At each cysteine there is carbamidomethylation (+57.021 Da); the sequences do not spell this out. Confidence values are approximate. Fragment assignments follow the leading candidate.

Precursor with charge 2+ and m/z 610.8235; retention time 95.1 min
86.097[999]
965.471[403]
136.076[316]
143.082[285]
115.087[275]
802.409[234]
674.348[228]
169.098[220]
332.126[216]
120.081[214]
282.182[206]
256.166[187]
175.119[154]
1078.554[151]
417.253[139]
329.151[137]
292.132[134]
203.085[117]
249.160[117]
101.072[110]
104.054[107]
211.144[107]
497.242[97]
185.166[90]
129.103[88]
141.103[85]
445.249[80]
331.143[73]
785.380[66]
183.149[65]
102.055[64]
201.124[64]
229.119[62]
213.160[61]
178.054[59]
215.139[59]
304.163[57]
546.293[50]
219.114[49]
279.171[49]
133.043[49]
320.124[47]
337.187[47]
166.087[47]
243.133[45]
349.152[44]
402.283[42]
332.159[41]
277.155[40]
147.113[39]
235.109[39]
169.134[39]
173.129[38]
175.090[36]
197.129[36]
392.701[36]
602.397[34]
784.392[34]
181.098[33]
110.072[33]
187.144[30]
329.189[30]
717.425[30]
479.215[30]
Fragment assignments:
m/z 86.097: immonium L/I
m/z 101.072: immonium Q
m/z 102.055: immonium E
m/z 115.087: a1
m/z 136.076: immonium Y
m/z 143.082: b1
m/z 175.119: y1
m/z 215.139: int. EI-CO
m/z 243.133: int. EI
m/z 249.160: int. IY-CO
m/z 256.166: b2
m/z 277.155: int. IY
m/z 292.132: int. YQ
m/z 304.163: y2
m/z 392.701: y6-H2O++
m/z 546.293: y4
m/z 674.348: y5
m/z 784.392: y6-H2O
m/z 785.380: y6-NH3
m/z 802.409: y6
m/z 965.471: y7
m/z 1078.554: y8
Possible peptides:
#1 [Carbamyl]-VIYQQEIER [favoured, 80%]

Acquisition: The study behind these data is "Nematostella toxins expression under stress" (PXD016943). Sampled organism(s): Nematostella vectensis. Sample conditions: material: whole polyps (3 females pooled); strain: North Carolina population; treatment: control (20 °C, normal conditions). Protease for the digest: trypsin. Instrument used: Q Exactive. Fragmentation used: HCD.